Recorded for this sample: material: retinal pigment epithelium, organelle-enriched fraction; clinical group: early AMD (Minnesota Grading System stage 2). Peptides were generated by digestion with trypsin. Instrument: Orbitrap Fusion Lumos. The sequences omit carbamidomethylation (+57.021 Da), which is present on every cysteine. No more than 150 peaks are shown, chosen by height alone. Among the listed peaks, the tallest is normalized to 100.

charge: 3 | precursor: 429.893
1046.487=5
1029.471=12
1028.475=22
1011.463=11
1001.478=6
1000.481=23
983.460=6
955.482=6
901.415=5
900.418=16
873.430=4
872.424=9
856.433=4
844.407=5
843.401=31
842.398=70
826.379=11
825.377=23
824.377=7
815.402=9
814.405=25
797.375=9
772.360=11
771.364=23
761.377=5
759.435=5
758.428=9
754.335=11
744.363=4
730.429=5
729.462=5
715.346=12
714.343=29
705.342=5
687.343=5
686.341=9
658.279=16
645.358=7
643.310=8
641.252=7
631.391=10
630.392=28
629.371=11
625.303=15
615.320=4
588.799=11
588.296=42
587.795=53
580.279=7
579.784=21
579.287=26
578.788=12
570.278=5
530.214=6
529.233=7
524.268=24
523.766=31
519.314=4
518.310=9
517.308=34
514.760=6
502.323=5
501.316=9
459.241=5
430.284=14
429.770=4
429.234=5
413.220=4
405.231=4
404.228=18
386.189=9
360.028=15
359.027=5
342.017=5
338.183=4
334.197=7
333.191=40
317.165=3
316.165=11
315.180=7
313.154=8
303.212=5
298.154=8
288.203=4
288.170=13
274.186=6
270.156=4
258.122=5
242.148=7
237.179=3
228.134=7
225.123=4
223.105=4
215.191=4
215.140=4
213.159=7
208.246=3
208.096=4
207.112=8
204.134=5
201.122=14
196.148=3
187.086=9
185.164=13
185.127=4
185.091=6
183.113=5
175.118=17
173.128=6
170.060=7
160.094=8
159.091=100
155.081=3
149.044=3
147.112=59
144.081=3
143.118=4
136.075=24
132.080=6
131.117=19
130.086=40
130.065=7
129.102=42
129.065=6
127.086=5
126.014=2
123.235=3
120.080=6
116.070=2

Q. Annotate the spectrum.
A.
147.112	y1 +K
333.191	y2 +W
404.228	y3 +A
517.308	y4 +L
761.377	y6 +DE
459.241	y7²⁺ +R
523.766	y8²⁺ +E
587.795	y9²⁺ +Q
242.148	b2 +IQ
771.364	b6
386.189	b6²⁺
955.482	b8 +LA
129.102	y1-H2O
130.086	y1-NH3
315.180	y2-H2O
316.165	y2-NH3
744.363	y6-NH3
514.760	y8-H2O²⁺
578.788	y9-H2O²⁺
579.287	y9-NH3²⁺
225.123	b2-NH3
625.303	b5-NH3
313.154	b5-NH3²⁺
754.335	b6-NH3
185.127	internal-LA
258.122	internal-AW
529.233	internal-QERD
159.091	imm W
160.094	imm W 13C
317.165	y2-NH3 13C
334.197	y2 13C
405.231	y3 13C
518.310	y4 13C
519.314	y4 13C2
524.268	y8²⁺ 13C
579.784	y9-NH3²⁺ 13C
588.296	y9²⁺ 13C
588.799	y9²⁺ 13C2
772.360	b6 13C

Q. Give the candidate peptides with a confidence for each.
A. IQERDELAWK [confident, 99%]

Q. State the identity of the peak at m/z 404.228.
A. That peak, m/z 404.228, is y3: the last 3 residues (AWK), charge 1+.